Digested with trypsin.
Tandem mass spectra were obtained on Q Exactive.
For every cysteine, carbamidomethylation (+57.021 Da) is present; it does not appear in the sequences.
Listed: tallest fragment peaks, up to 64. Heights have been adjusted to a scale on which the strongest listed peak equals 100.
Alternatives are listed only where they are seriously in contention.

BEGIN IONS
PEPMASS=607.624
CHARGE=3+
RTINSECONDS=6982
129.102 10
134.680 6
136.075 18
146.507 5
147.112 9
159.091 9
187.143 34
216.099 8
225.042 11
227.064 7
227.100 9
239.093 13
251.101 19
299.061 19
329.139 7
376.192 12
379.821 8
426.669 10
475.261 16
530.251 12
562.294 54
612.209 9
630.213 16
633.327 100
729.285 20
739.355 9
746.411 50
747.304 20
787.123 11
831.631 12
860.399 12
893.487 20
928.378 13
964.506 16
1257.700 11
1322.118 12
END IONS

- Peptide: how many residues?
  Length: 16 residues.

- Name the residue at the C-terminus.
  R = arginine.

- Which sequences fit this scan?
  QDPECVQAFLASVSNR
Chance of being right: 0.99

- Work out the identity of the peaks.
  216.10 a2; 227.06 b2-17; 227.10 internal PE; 376.19 y3; 475.26 y4; 562.29 y5; 612.21 b5-18; 630.21 b5; 633.33 y6; 729.29 b6; 746.41 y7; 893.49 y8; 928.38 b8; 964.51 y9

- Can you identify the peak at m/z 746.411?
  For m/z 746.411, the assignment is y7: the last 7 residues (LASVSNR), charge 1+.

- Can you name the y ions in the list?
  y3, y4, y5, y6, y7, y8 and y9.

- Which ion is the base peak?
  The ion observed at m/z 633.327 is y6. It represents the last 6 residues (ASVSNR), charge 1+.